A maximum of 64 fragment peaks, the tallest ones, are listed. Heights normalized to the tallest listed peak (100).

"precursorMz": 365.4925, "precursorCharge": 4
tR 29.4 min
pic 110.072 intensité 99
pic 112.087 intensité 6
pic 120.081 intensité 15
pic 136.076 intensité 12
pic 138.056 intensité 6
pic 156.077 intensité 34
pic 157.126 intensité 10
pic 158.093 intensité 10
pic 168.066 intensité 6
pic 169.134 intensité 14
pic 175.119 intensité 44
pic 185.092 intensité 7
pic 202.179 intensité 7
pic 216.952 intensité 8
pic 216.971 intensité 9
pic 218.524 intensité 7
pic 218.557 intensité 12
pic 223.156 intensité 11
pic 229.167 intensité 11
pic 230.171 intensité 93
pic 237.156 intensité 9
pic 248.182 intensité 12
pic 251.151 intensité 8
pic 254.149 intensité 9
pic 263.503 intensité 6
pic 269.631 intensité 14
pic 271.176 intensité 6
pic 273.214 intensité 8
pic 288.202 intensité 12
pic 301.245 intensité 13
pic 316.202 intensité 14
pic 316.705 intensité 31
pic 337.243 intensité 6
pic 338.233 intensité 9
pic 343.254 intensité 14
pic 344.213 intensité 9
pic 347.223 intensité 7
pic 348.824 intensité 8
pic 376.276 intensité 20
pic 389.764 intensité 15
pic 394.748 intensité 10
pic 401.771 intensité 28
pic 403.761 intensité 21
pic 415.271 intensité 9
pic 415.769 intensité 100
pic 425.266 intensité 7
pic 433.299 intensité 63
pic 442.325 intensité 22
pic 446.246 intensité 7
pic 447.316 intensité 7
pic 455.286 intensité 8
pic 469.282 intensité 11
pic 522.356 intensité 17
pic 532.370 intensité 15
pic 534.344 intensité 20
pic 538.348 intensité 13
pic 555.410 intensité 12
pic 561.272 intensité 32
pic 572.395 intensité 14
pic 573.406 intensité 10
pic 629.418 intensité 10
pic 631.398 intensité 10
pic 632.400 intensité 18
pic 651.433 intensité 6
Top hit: (tmt)-WGK(tmt)PVGK(tmt) [almost certain, 98%]
Chemical formula: C61[13C]12H118N13[15N]3O14
Calculated monoisotopic mass: 1457.9327 Da
Explained intensity: 30%
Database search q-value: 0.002
Source protein: Pro-opiomelanocortin (Pomc, P01194)
Observed mass: 1457.941 Da
Matched peaks:
cleaved tag: 230.171
internal-PVG: 254.149
y1: 376.276
b3^2+: 415.769
y2: 433.299
b4-H2O^2+: 455.286
y6^2+: 522.356
y3: 532.370
y4: 629.418

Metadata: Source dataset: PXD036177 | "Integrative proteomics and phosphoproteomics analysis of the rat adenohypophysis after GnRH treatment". Material from Rattus norvegicus was analysed. Sample details: material: adenohypophysis; multiplexed conditions: negative control and GnRH (gonadorelin) treated. enzyme=trypsin. Instrument and fragmentation method: Q Exactive HF, HCD.